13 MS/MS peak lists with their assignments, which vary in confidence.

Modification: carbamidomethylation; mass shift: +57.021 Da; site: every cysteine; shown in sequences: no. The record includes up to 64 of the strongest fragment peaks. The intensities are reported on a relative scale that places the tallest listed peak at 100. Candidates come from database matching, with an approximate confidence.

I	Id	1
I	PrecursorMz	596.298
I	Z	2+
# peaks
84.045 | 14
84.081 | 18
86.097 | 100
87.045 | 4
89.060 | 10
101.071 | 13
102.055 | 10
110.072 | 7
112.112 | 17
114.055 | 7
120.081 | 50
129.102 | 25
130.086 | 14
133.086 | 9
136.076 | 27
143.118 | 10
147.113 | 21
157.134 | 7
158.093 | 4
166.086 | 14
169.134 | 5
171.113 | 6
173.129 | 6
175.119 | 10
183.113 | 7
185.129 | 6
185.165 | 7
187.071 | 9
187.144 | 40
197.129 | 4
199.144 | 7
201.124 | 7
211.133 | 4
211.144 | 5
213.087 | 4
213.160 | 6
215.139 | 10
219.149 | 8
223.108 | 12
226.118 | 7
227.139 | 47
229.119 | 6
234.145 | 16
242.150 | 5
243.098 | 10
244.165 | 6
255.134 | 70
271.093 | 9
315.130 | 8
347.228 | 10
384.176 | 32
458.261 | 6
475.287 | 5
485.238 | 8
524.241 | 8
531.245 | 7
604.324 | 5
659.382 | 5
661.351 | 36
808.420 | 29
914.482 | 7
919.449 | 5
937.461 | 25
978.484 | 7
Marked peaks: 84.05 immonium E-H2O, 84.08 immonium K-NH3, 86.10 immonium L/I, 101.07 immonium Q, 102.06 immonium E, 112.11 a1, 120.08 immonium F, 129.10 y1-H2O, 130.09 y1-NH3, 147.11 y1, 173.13 internal-LS-CO, 183.11 internal-LS-H2O, 187.07 internal-GE, 201.12 internal-LS, 227.14 a2, 234.15 y2, 242.15 internal-QL, 255.13 b2, 315.13 internal-GEQ, 347.23 y3, 384.18 b3, 458.26 y4-NH3, 475.29 y4, 531.25 b4, 604.32 y5, 661.35 y6, 808.42 y7, 919.45 y8-H2O, 937.46 y8
Potential peptides:
  (+26.02)-LDEFGEQLSK (85%)
  none of these (15%)
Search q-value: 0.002

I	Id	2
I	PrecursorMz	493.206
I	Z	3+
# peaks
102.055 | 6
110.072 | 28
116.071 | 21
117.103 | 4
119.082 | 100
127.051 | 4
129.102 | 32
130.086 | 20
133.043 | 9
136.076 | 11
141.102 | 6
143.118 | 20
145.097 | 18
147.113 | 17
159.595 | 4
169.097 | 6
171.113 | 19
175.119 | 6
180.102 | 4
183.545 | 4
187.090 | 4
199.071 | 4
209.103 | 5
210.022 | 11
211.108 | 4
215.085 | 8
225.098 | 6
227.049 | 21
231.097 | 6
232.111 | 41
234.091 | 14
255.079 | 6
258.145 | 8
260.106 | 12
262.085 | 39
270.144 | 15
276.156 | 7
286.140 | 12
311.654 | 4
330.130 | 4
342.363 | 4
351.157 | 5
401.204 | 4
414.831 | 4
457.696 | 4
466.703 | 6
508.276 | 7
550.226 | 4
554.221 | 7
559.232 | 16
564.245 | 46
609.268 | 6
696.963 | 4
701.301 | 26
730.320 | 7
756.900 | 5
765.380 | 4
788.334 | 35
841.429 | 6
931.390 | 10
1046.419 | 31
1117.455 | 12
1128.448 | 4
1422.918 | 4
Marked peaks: 102.06 immonium E, 110.07 immonium H, 129.10 y1-H2O, 130.09 y1-NH3, 133.04 immonium C(cam), 147.11 y1, 234.09 a2, 258.15 y2-H2O, 262.09 b2, 276.16 y2, 286.14 internal-VAD, 330.13 internal-ADE(+14.02), 351.16 y6^2, 550.23 y10-H2O^2, 559.23 y10^2, 564.25 y5, 701.30 y6, 788.33 y7, 931.39 y8, 1046.42 y9, 1117.46 y10
Potential peptides:
  TCVADE(+14.02)SHAGCEK (85%)
  none of these (15%)
Formula: C57H92N18O24S2; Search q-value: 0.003

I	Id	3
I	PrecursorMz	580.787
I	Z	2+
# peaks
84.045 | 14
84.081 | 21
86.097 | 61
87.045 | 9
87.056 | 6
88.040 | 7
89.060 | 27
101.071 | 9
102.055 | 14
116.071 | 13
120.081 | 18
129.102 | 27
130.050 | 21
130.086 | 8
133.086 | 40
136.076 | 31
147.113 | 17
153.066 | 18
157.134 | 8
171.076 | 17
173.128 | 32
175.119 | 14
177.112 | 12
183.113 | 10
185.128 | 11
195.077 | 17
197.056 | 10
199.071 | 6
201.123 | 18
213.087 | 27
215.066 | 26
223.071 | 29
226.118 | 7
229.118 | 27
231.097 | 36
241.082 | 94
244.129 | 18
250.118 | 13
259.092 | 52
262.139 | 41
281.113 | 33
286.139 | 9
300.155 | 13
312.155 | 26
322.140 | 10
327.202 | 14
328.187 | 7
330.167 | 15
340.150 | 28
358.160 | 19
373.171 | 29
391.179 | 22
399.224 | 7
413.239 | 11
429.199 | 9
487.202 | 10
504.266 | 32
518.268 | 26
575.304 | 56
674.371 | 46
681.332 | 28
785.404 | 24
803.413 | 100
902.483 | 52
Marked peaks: 84.05 immonium E-H2O, 84.08 immonium K-NH3, 86.10 immonium L/I, 88.04 immonium D, 102.06 immonium E, 129.10 y1-H2O, 130.05 a1, 130.09 y1-NH3, 147.11 y1, 157.13 internal-AL-CO, 173.13 internal-TV-CO, 183.11 internal-TV-H2O, 185.13 internal-AL, 201.12 internal-TV, 229.12 internal-VE, 231.10 a2, 241.08 b2-H2O, 244.13 y2-H2O, 259.09 b2, 262.14 y2, 300.16 internal-EVA, 328.19 internal-VEV, 330.17 a3, 340.15 b3-H2O, 358.16 b3, 373.17 y3-H2O, 391.18 y3, 399.22 internal-VEVA, 413.24 internal-EVAL, 429.20 internal-ALED, 487.20 b4, 504.27 y4, 575.30 y5, 674.37 y6, 785.40 y7-H2O, 803.41 y7, 902.48 y8
Potential peptides:
  (+42.01)-DTVEVALEDK (85%)
  none of these (15%)
Formula: C49H81N11O21; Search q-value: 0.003

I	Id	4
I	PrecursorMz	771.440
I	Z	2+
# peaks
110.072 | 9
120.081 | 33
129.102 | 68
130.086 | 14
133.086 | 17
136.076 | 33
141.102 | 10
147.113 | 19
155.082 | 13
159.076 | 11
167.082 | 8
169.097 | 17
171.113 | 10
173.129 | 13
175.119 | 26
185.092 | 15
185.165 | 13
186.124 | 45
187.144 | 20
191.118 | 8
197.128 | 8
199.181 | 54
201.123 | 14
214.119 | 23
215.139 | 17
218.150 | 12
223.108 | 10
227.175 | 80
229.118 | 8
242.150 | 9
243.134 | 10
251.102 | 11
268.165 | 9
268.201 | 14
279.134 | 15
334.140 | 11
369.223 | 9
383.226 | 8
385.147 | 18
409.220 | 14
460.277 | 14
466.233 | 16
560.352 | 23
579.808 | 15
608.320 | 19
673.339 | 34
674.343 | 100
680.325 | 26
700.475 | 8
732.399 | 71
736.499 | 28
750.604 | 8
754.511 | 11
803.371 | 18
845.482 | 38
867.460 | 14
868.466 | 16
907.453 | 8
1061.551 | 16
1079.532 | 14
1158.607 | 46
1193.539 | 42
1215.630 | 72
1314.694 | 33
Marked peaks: 175.12 y1, 199.18 a2, 227.18 b2, 560.35 y5, 579.81 y11^2, 608.32 y12^2, 732.40 y7, 845.48 y8, 1061.55 y10, 1158.61 y11, 1215.63 y12, 1314.69 y13
Potential peptides:
  ILVGPSEIGDASKVR with an M+1 precursor (99%)
Formula: C67H117N19O22; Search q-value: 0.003

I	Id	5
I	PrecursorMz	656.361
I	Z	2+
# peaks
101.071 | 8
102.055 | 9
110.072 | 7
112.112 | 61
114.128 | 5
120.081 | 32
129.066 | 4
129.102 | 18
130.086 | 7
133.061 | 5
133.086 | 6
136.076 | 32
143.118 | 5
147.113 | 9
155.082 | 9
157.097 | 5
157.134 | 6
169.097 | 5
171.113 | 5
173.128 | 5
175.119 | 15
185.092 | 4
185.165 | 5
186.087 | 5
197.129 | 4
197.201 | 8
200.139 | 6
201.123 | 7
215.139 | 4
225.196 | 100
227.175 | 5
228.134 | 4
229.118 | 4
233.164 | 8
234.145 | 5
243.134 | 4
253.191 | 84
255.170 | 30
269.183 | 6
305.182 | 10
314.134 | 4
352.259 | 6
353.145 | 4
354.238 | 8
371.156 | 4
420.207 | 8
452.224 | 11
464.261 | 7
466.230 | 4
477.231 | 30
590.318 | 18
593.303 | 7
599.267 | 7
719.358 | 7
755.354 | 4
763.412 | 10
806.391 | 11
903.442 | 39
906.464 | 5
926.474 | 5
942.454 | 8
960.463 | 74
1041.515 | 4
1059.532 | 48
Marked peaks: 102.06 immonium E, 112.11 a1, 129.10 y1-H2O, 130.09 y1-NH3, 143.12 internal-IG-CO, 147.11 y1, 155.08 internal-GP, 157.10 internal-VG, 171.11 internal-IG, 185.09 internal-PS, 215.14 internal-EI-CO, 225.20 a2, 234.15 y2, 243.13 internal-EI, 253.19 b2, 305.18 y3, 314.13 internal-PSE, 352.26 b3, 371.16 internal-GPSE, 420.21 y4, 452.22 y9^2, 477.23 y5, 590.32 y6, 599.27 internal-PSEIGD, 719.36 y7, 806.39 y8, 903.44 y9, 942.45 y10-H2O, 960.46 y10, 1041.52 y11-H2O, 1059.53 y11
Potential peptides:
  (+26.02)-ILVGPSEIGDASK (70%)
  none of these (30%)

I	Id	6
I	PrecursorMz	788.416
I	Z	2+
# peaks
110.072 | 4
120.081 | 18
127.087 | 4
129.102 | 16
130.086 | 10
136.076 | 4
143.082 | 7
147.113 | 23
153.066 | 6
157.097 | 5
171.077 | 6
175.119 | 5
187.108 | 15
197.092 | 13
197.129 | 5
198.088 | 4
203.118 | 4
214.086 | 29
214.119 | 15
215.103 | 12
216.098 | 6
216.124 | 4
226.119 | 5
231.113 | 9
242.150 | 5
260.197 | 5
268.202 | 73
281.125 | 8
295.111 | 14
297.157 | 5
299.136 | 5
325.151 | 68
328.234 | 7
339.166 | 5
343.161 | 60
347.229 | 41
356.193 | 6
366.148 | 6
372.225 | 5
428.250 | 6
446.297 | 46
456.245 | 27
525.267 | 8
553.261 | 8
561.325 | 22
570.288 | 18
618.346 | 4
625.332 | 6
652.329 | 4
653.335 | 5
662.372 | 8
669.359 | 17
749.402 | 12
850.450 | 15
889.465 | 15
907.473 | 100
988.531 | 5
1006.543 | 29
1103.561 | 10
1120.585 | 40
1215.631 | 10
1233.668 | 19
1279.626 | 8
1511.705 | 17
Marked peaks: 129.10 y1-H2O, 130.09 y1-NH3, 147.11 y1, 157.10 internal-VG, 187.11 a2, 197.09 b2-H2O, 198.09 internal-SQ-H2O, 214.12 internal-NV, 215.10 b2, 216.10 internal-SQ, 242.15 internal-QL, 260.20 y2, 325.15 b3-H2O, 343.16 b3, 347.23 y3, 356.19 internal-QLN, 428.25 a4, 446.30 y4, 456.25 b4, 553.26 b5-NH3, 561.33 y5, 570.29 b5, 652.33 b6-NH3, 662.37 y6, 669.36 b6, 749.40 y7, 850.45 y8, 889.47 y9-H2O, 907.47 y9, 988.53 y10-H2O, 1006.54 y10, 1103.56 y11-NH3, 1120.59 y11, 1233.67 y12
Potential peptides:
  (+26.02)-TSQLNVGTSTDVSLK (85%)
  none of these (15%)
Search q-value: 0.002

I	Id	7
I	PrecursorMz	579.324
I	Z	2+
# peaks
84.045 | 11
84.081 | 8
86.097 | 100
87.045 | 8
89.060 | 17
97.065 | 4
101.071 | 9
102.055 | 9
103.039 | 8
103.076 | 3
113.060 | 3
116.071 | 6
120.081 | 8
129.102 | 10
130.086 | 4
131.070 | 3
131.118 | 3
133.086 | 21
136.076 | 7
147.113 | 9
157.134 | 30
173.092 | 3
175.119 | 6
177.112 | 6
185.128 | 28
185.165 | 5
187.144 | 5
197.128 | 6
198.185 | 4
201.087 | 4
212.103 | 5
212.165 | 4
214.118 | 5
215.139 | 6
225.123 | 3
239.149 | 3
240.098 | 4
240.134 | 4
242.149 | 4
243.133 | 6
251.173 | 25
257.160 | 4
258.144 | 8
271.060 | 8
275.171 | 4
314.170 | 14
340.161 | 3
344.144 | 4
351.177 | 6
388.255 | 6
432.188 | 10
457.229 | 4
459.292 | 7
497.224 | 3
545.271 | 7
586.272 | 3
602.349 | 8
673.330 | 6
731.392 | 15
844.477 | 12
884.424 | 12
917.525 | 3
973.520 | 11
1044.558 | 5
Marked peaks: 84.05 immonium E-H2O, 84.08 immonium K-NH3, 86.10 immonium L/I, 101.07 immonium Q, 102.06 immonium E, 129.10 y1-H2O, 130.09 y1-NH3, 147.11 y1, 157.13 a2, 173.09 internal-AE-CO, 185.13 b2, 201.09 internal-AE, 215.14 internal-EL-CO, 225.12 internal-EL-H2O, 242.15 internal-LQ, 243.13 internal-EL, 257.16 y2-H2O, 258.14 y2-NH3, 275.17 y2, 314.17 b3, 344.14 internal-EE(+14.02)A, 388.26 y3, 457.23 internal-LEE(+14.02)A, 459.29 y4, 602.35 y5, 731.39 y6, 844.48 y7, 973.52 y8, 1044.56 y9
Potential peptides:
  LAELEE(+14.02)ALQK (85%)
  none of these (15%)
Formula: C51H88N12O18; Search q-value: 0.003

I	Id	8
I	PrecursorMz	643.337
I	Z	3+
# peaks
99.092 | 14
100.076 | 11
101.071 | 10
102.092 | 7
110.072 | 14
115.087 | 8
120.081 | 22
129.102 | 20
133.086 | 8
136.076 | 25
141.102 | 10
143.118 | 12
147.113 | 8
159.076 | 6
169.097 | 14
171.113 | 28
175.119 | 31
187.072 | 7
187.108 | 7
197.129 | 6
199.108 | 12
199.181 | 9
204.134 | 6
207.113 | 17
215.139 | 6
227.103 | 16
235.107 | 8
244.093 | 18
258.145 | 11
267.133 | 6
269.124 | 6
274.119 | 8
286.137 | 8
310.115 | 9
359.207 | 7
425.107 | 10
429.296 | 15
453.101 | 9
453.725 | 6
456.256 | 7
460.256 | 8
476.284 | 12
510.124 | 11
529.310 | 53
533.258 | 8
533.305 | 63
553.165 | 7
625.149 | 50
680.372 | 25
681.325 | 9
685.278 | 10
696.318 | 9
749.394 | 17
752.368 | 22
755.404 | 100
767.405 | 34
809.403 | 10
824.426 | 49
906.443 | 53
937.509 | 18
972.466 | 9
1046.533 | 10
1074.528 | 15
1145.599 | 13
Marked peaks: none
Potential peptides: unknown

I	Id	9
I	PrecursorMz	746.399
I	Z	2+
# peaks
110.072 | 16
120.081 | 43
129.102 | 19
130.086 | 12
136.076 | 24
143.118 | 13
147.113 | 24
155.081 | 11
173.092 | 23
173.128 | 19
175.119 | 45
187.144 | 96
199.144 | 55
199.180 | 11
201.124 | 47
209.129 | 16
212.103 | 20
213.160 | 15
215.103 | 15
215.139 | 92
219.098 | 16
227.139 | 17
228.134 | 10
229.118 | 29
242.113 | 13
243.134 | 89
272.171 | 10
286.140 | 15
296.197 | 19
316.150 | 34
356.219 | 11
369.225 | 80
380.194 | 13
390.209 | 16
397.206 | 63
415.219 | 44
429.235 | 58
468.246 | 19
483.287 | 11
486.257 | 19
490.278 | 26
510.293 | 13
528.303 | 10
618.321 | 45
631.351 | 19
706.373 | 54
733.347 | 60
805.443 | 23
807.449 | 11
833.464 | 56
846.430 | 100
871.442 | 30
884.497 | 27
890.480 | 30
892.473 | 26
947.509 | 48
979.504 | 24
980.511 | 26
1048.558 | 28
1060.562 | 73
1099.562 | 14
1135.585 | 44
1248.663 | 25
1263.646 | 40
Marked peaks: 175.12 y1, 212.10 internal-GGP, 215.14 a2, 243.13 b2, 272.17 y2, 356.22 b3, 369.23 y3, 833.46 y8, 890.48 y9, 947.51 y10, 1048.56 y11, 1135.59 y12, 1248.66 y13
Potential peptides:
  IELSTGGPGPNVPPR with an M+1 precursor (90%)
Formula: C65H107N19O21; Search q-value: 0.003

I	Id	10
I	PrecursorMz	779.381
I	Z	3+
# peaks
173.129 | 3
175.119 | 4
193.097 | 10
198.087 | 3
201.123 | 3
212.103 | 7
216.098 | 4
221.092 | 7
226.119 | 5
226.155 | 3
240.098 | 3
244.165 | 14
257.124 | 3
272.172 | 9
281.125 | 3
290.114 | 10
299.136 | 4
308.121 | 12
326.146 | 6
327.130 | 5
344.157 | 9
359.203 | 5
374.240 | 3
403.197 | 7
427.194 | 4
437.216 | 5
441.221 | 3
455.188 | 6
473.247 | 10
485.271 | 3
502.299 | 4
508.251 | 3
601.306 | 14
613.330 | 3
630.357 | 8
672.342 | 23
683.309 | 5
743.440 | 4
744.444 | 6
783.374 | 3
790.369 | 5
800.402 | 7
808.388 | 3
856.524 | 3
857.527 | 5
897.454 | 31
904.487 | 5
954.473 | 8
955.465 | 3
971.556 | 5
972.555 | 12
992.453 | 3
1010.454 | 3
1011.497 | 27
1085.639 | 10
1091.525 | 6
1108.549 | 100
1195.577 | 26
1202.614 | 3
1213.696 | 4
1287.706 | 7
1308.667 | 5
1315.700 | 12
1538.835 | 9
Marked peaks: 173.13 internal-SL-CO, 175.12 y1, 193.10 a2, 198.09 internal-TGG-H2O, 201.12 internal-SL, 212.10 internal-PGG, 216.10 internal-TGG, 221.09 b2, 226.12 internal-PQ, 272.17 y2, 281.13 internal-NSP-H2O, 290.11 b3-H2O, 299.14 internal-NSP, 308.12 b3, 359.20 y3, 403.20 b4-H2O, 427.19 internal-QNSP, 437.22 internal-PGGPQ, 473.25 y4, 508.25 internal-PGGPQA, 601.31 y5, 672.34 y6, 783.37 y7-NH3, 800.40 y7, 897.45 y8, 954.47 y9, 1010.45 b11-H2O, 1011.50 y10, 1091.53 y11-NH3, 1108.55 y11, 1195.58 y12, 1308.67 y13
Potential peptides:
  GYSLYTGGTGALSPGGPQAQNSPR (99%)
Formula: C100H154N30O35; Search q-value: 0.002

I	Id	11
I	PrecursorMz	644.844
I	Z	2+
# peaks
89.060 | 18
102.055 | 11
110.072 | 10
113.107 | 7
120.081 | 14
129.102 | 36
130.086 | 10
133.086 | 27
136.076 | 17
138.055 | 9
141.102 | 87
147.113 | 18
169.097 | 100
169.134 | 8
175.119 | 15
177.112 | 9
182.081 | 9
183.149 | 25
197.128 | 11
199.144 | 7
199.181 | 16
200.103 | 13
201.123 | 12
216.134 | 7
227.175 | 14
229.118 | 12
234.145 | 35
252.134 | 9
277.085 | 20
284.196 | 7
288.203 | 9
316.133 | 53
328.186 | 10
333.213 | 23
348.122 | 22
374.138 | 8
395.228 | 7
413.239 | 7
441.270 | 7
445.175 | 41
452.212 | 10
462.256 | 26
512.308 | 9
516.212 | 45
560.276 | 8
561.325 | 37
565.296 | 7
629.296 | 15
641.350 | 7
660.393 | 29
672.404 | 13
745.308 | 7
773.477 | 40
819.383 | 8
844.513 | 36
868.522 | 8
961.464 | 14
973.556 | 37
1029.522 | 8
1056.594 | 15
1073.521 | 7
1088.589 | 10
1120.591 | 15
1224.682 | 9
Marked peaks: 102.06 immonium E, 129.10 y1-H2O, 130.09 y1-NH3, 141.10 a2, 147.11 y1, 169.10 b2, 199.14 internal-VV, 201.12 internal-VE-CO, 216.13 y2-H2O, 229.12 internal-VE, 234.15 y2, 252.13 b3-CH4SO, 277.09 internal-M(+15.99)E, 284.20 internal-ALV, 316.13 b3, 328.19 internal-VVE, 333.21 y3, 348.12 internal-AM(+15.99)E, 413.24 internal-EALV, 441.27 internal-LVVE, 445.18 b4, 452.21 b5-CH4SO, 462.26 y4, 516.21 b5, 561.33 y5, 565.30 b6-CH4SO, 629.30 b6, 660.39 y6, 773.48 y7, 844.51 y8, 973.56 y9, 1056.59 y10-CH4SO, 1120.59 y10
Potential peptides:
  (+26.02)-AAM(+15.99)EALVVEVSK (90%)
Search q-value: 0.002

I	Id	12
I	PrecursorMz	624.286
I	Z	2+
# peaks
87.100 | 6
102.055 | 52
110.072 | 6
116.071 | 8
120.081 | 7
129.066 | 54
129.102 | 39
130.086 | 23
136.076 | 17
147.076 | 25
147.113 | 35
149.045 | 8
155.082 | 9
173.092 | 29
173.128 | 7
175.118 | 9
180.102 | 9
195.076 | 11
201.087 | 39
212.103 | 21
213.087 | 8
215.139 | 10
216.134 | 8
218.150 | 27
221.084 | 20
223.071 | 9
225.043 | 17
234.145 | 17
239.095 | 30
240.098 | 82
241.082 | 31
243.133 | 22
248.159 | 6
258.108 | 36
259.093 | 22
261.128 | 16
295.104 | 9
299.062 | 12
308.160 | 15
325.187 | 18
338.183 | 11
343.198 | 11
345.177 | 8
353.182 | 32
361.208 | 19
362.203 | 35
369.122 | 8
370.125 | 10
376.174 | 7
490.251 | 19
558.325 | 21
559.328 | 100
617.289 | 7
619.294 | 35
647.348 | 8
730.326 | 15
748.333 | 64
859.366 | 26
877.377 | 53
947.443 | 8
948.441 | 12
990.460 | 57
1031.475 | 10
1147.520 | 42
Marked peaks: 102.06 a1, 129.10 y1-H2O, 130.09 y1-NH3, 147.11 y1, 215.14 internal-LE-CO, 218.15 y2, 240.10 b2-H2O, 241.08 b2-NH3, 243.13 internal-LE, 258.11 b2, 259.09 internal-EE, 343.20 a3, 353.18 b3-H2O, 361.21 y3, 490.25 y4, 619.29 y5, 730.33 y6-H2O, 748.33 y6, 859.37 y7-H2O, 877.38 y7, 990.46 y8
Potential peptides:
  EQLEEEEE(+14.02)AK (90%)
Formula: C51H82N12O24; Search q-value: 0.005

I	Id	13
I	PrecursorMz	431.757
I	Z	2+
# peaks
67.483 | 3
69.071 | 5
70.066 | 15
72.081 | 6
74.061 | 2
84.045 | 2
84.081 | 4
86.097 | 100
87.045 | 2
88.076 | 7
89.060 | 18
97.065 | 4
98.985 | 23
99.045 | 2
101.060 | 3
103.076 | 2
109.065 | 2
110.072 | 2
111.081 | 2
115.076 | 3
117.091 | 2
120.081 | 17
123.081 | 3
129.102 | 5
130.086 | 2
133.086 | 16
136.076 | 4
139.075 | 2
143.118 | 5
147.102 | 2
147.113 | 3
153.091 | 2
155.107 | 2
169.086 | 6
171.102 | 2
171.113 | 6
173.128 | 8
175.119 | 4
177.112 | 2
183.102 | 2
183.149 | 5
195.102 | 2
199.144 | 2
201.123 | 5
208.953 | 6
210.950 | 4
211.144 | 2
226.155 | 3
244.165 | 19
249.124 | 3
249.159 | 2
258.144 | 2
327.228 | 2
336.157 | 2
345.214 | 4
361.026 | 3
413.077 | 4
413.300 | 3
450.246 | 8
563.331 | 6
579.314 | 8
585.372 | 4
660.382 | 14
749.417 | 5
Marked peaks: 70.07 immonium P, 74.06 immonium T, 84.08 immonium K-NH3, 86.10 immonium L/I, 120.08 immonium F, 129.10 y1-H2O, 130.09 y1-NH3, 143.12 a2, 147.11 y1, 171.11 b2, 173.13 internal-IS-CO, 201.12 internal-IS, 226.16 y2-H2O, 244.17 y2, 249.12 internal-FT, 258.14 internal-GIS, 336.16 internal-SFT, 345.21 y3, 579.31 y5, 749.42 y7
Potential peptides:
  IGISFTPK (90%)
Formula: C41H67N9O11; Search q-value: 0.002

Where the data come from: Species in the dataset: Homo sapiens and Mus musculus. The protease here was trypsin. Instrument: Q Exactive. Where isotope peaks gave a fragment's charge, it was converted to its singly charged m/z.